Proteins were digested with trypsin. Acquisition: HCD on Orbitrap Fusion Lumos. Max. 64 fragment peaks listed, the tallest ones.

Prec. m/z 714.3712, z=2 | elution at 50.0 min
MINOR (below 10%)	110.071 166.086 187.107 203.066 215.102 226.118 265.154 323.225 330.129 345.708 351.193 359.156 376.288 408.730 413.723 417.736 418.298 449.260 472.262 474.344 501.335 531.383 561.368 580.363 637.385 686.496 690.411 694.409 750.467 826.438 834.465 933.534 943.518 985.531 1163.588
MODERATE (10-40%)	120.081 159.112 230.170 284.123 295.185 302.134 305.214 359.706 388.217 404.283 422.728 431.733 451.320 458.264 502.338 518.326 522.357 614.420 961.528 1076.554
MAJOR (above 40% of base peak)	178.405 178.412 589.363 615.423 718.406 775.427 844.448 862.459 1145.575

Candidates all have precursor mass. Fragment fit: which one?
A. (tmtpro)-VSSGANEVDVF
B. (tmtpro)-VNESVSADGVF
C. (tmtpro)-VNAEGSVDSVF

Pick C, (tmtpro)-VNAEGSVDSVF. Matched b and y ions: 4 for A, 5 for B and 11 for C.

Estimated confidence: very high, 99%
Fragment assignments: imm. F (120.081); internal SV-CO (159.112); y1+ (166.086); internal SV (187.107); internal DS (203.066); internal VD (215.102); y2+ (265.154); internal SVD-H2O (284.123); internal SVD (302.134); whole tag (305.214); internal GSVD (359.156); a1+ (376.288); b1+ (404.283); b2+ (518.326); a3+ (561.368); b3+ (589.363); a4+ (690.411); b4+ (718.406); b5+ (775.427); a6+ (834.465); b6-H2O+ (844.448); b6+ (862.459); a7+ (933.534); b7-H2O+ (943.518); b7+ (961.528); b8+ (1076.554); b9-H2O+ (1145.575); b9+ (1163.588)